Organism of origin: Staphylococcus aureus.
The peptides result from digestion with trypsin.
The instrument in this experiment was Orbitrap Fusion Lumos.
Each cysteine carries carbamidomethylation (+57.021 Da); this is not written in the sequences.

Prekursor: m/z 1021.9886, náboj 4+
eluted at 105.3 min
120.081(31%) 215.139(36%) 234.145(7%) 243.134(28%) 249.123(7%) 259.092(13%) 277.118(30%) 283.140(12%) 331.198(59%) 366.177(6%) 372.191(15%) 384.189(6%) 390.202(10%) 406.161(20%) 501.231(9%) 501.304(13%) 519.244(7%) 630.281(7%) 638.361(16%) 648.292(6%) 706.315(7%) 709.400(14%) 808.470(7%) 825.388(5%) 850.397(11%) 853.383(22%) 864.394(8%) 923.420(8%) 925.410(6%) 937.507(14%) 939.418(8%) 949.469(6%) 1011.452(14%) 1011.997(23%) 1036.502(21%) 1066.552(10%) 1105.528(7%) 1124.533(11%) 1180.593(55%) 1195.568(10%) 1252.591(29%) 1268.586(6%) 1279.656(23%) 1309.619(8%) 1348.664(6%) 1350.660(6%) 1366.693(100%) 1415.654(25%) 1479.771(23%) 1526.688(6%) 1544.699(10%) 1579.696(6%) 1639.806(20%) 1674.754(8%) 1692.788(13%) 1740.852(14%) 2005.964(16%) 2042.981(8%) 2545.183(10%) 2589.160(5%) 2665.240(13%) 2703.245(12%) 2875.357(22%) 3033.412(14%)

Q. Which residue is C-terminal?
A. Lysine (K).

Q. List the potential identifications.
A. ELFEEYGAISAPIHDENFPGQTCISVNEEVAHGIPSK [confident, 99%]

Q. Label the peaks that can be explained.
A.
234.15,y2+
331.20,y3+
501.30,y5+
638.36,y6+
709.40,y7+
808.47,y8+
937.51,y9+
1066.55,y10+
1180.59,y11+
1279.66,y12+
1366.69,y13+
1479.77,y14+
1639.81,y15+
1740.85,y16+
1012.00,y19++
2665.24,y24+
2875.36,y26+
3033.41,y28+
243.13,b2+
390.20,b3+
519.24,b4+
648.29,b5+
939.42,b8+
1348.66,y13-H2O+
2005.96,y19-NH3+
372.19,b3-H2O+
501.23,b4-H2O+
630.28,b5-H2O+
2589.16,b23-NH3+
215.14,a2+
249.12,internal-FE-CO
259.09,internal-EE
277.12,internal-FE
283.14,internal-PGQ
366.18,internal-IHD
384.19,internal-PGQT
406.16,internal-FEE
706.32,internal-PIHDEN
120.08,imm(F)

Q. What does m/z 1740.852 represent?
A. The signal at m/z 1740.852 is annotated y16+: the last 16 residues (TCISVNEEVAHGIPSK), charge 1+.